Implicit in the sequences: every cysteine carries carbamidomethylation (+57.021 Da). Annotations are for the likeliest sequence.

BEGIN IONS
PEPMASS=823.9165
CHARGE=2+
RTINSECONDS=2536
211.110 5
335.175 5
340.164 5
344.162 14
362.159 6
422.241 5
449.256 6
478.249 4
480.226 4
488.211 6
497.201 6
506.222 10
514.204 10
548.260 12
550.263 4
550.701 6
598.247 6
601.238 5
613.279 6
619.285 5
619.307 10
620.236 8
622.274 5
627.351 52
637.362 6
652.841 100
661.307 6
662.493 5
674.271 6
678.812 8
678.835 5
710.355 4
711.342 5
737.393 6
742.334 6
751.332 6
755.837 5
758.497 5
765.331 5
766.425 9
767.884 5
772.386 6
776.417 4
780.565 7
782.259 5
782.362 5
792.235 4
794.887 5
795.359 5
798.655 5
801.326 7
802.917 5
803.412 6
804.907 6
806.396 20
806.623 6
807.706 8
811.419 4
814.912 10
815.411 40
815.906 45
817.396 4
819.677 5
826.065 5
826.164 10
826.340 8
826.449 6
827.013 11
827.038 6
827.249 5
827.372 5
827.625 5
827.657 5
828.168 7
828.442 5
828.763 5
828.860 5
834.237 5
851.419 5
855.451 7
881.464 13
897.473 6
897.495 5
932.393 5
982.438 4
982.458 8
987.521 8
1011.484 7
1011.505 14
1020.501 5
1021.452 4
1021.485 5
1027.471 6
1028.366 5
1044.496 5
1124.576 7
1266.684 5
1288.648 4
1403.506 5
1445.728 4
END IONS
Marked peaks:
m/z 627.351: y5+
m/z 897.495: y7+
m/z 449.256: y7++
m/z 652.841: y10++
m/z 710.355: y11++
m/z 506.222: b4+
m/z 619.307: b5+
m/z 1020.501: b8+
m/z 766.425: y6-NH3+
m/z 1011.505: y8-NH3+
m/z 1124.576: y9-NH3+
m/z 211.110: b2-NH3+
m/z 488.211: b4-H2O+
m/z 550.263: b9-H2O++
m/z 814.912: parent-H2O++
m/z 815.411: parent-NH3++
m/z 815.906: parent-NH3++ isotope
Plausible peptides:
- NIDYLMNRPQNLR [0.99]
PTMs: none; Formula: C70H115N23O21S; Monoisotopic mass: 1645.8359 Da; Mass error: -10.6 ppm; Backbone bonds with an ion: 6 of 12

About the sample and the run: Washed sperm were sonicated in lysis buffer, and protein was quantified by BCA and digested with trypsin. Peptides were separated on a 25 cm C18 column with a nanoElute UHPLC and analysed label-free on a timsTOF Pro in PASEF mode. The sample: organism: Macaca fascicularis; material: sperm. Protein digestion was performed with trypsin. Spectra from timsTOF Pro.